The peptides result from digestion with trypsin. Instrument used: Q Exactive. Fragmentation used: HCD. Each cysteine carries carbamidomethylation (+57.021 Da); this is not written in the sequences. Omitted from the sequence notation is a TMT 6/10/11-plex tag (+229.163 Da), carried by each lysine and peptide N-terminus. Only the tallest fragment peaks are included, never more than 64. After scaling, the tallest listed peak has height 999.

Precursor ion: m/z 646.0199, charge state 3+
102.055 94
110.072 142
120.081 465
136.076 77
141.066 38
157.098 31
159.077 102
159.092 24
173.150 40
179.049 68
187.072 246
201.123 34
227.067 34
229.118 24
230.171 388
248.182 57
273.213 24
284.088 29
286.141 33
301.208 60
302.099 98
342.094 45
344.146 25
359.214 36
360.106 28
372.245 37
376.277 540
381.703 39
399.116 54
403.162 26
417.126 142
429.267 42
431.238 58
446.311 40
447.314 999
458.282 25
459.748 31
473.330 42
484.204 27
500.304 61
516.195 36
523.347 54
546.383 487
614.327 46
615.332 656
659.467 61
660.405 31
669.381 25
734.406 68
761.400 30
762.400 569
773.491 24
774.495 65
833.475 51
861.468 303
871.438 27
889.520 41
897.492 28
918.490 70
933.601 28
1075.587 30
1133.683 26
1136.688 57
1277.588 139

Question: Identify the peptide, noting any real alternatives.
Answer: AAGADFVGEDDLVAK (high)

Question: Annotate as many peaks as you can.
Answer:
102.055,immonium E
120.081,immonium F
157.098,internal VG
159.077,internal AD-CO
187.072,internal AD
201.123,internal DL-CO
229.118,internal DL
230.171,whole tag
273.213,a_1
284.088,internal GED-H2O
286.141,internal VGE
301.208,b_1
302.099,internal GED
342.094,internal EDD-H2O
344.146,internal DDL
360.106,internal EDD
372.245,b_2
376.277,y_1
417.126,internal GEDD
429.267,b_3
447.314,y_2
500.304,b_4
546.383,y_3
615.332,b_5
659.467,y_4
734.406,a_6
762.400,b_6
774.495,y_5
833.475,a_7
861.468,b_7
889.520,y_6
918.490,b_8
1075.587,y_8
1277.588,b_11

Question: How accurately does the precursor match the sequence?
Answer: Against the calculated m/z of 646.0191, the error is +1.2 ppm.

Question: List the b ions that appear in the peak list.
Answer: b1, b2, b3, b4, b5, b6, b7, b8 and b11.

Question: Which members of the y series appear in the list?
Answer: y1, y2, y3, y4, y5, y6 and y8.

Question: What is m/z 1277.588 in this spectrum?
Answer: At m/z 1277.588: b_11, corresponding to the first 11 residues (AAGADFVGEDD), charge 1+.